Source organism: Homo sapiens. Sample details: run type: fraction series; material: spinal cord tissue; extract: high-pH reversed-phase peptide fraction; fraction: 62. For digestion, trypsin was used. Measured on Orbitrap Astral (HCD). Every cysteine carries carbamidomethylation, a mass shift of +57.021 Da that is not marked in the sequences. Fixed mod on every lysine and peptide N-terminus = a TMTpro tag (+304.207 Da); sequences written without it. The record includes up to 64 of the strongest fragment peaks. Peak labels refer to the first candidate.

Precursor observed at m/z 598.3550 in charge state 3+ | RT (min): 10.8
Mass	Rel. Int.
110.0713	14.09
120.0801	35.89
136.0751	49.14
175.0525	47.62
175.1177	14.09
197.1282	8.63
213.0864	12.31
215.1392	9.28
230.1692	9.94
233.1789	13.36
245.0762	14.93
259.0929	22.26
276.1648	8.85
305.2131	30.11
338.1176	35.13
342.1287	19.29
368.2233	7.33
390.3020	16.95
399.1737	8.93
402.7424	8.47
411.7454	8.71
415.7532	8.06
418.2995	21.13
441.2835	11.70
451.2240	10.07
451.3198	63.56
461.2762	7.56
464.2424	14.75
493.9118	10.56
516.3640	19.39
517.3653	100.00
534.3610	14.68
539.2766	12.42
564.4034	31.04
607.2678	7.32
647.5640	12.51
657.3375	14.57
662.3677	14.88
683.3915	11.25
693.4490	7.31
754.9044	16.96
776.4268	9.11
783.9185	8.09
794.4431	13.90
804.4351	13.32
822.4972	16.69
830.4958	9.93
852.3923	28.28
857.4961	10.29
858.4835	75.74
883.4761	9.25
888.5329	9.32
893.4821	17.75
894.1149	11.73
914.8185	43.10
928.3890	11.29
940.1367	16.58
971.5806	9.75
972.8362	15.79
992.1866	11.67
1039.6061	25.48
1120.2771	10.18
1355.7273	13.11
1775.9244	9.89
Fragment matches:
| m/z | ion |
|---|---|
| 451.3198 | y1 |
| 564.4034 | y2 |
| 693.4490 | y3 |
| 822.4972 | y4 |
| 411.7454 | y4^2+ |
| 418.2995 | b1 |
| 517.3653 | b2 |
| 858.4835 | b5 |
| 971.5806 | b6 |
| 402.7424 | y4-H2O^2+ |
| 390.3020 | a1 |
| 830.4958 | a5 |
| 342.1287 | PDE internal |
| 305.2131 | tag ion |
Likeliest peptide: IVPDEIEEIK [99%]
Modified residues: only the fixed ones; Precursor mass error: -2.6 ppm; Intensity explained: 35%; Bonds covered: 7 of 9; Protein match: Gephyrin (GPHN, Q9NQX3); Measured neutral mass: 1792.043 Da